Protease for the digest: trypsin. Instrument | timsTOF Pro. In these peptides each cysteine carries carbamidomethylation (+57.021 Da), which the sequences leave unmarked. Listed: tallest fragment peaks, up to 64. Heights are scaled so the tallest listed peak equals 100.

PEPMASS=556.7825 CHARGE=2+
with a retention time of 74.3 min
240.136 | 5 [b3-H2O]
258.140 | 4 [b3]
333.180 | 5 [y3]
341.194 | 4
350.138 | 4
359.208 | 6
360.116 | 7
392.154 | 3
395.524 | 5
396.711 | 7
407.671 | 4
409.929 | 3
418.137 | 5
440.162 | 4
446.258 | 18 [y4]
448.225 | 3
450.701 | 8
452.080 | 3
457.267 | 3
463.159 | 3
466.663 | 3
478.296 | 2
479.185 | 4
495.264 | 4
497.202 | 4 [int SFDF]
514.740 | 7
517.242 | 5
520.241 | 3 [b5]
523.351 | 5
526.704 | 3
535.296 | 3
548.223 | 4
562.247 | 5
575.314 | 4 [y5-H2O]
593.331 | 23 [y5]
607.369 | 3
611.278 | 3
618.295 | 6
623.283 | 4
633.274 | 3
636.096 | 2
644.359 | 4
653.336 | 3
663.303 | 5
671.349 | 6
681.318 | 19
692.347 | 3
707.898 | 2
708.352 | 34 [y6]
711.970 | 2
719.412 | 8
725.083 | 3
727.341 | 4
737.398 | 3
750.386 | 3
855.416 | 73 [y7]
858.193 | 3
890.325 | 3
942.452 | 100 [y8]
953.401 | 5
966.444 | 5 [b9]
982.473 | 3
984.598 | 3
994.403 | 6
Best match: GLSFDFLADK
Estimated confidence: 99%
Also possible: nothing close
Molecular formula: C52H77N11O16; Calculated monoisotopic mass: 1111.5550 Da; Error: -4.1 ppm; Cleavages seen: 7 of 9; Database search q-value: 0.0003; Precursor neutral mass: 1111.550 Da